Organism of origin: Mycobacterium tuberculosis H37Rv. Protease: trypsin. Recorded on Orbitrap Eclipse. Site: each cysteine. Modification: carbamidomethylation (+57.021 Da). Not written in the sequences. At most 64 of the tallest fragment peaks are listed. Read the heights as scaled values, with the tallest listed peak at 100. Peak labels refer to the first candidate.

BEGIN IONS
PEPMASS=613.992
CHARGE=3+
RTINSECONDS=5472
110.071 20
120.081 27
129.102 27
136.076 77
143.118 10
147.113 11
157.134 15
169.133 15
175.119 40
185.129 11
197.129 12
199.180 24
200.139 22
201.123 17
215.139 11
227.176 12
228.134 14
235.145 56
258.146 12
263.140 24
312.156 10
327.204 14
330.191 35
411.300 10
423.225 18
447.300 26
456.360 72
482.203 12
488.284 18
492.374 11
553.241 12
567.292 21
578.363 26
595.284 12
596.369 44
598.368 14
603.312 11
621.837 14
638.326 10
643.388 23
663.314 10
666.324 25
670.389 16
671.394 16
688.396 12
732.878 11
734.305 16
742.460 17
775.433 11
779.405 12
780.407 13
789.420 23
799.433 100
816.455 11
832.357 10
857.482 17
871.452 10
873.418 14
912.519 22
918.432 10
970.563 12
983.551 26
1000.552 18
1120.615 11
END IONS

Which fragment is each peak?
mz,ion
110.071,Imm-H
136.076,Imm-Y
175.119,y1
235.145,a2
263.140,b2
312.156,internal PVD
488.284,y4
603.312,y5
732.878,y14^2+
780.407,y15-H2O^2+
789.420,y15^2+
799.433,y7
912.519,y8
983.551,y9
1120.615,y10

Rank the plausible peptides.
{"VYLASADHAIPVDEIAR": "secure"}

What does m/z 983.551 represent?
The peak at m/z 983.551 is y9: the last 9 residues (AIPVDEIAR), charge 1+.

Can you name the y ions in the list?
y1, y4, y5, y7, y8, y9, y10, y14 and y15.